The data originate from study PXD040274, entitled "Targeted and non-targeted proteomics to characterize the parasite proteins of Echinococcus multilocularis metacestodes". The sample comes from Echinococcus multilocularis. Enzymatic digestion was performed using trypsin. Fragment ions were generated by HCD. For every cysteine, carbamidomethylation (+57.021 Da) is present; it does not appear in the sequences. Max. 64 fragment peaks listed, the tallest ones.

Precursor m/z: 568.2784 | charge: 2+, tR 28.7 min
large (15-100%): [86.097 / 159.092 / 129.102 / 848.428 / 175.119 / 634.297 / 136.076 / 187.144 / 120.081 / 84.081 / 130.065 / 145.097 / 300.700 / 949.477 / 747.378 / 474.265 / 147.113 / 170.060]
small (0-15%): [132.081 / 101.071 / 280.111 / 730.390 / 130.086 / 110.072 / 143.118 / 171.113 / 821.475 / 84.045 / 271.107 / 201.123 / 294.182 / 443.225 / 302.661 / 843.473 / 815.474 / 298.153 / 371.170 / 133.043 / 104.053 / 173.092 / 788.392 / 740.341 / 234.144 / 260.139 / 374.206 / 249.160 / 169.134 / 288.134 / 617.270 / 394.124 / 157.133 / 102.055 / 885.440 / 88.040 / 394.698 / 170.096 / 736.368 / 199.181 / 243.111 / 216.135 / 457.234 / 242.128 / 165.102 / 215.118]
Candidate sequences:
- WTTICGLER (prob. 90%)
Modified residues: only the fixed ones
Elemental formula: C49H78N14O15S
Calculated mass: 1134.5492 Da
Observed mass: 1134.542 Da
Residues whose order the peaks leave open: G6-E8
Ion assignments: 84.05 -> immonium E-H2O; 86.10 -> immonium L/I; 102.06 -> immonium E; 133.04 -> immonium C(cam); 159.09 -> immonium W; 175.12 -> y1; 260.14 -> a2; 288.13 -> b2; 371.17 -> b3-H2O; 474.27 -> y4; 617.27 -> y5-NH3; 634.30 -> y5; 747.38 -> y6; 848.43 -> y7; 949.48 -> y8